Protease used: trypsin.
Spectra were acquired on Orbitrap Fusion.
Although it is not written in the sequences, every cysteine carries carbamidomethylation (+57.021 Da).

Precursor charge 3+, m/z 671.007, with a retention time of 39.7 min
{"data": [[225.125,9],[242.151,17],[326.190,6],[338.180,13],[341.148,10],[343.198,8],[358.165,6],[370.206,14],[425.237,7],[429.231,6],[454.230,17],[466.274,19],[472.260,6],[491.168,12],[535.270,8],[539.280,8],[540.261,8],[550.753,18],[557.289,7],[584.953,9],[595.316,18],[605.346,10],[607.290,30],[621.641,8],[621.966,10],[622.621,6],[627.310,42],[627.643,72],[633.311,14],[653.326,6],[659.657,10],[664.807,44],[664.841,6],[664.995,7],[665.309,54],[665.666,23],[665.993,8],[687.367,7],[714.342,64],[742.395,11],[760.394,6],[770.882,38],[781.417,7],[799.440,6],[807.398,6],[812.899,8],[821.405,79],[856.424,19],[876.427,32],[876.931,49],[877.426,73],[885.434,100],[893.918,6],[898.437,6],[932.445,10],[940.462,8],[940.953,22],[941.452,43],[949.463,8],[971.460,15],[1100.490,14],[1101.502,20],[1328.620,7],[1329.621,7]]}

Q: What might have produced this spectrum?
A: LQQTLVDIEDNFEKYR
Probability: 0.99

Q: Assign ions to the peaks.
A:
b2-NH3+: 225.125
b2+: 242.151
y2+: 338.180
internal QTL: 343.198
b3+: 370.206
internal TLVD: 429.231
b4-NH3+: 454.230
y3+: 466.274
y8++: 550.753
y4+: 595.316
y9++: 607.290
y15+++: 633.311
y10++: 664.807
prec-H2O+++: 664.995
y10++ isotope: 665.309
y11++: 714.342
y5+: 742.395
y12++: 770.882
b7-NH3+: 781.417
y13-NH3++: 812.899
y13++: 821.405
y6+: 856.424
y14-H2O++: 876.427
y14-NH3++: 876.931
y14-NH3++ isotope: 877.426
y14++: 885.434
y15-H2O++: 940.462
y15-NH3++: 940.953
y15-NH3++ isotope: 941.452
y15++: 949.463
y7+: 971.460
y8+: 1100.490
y10+: 1328.620
y10+ isotope: 1329.621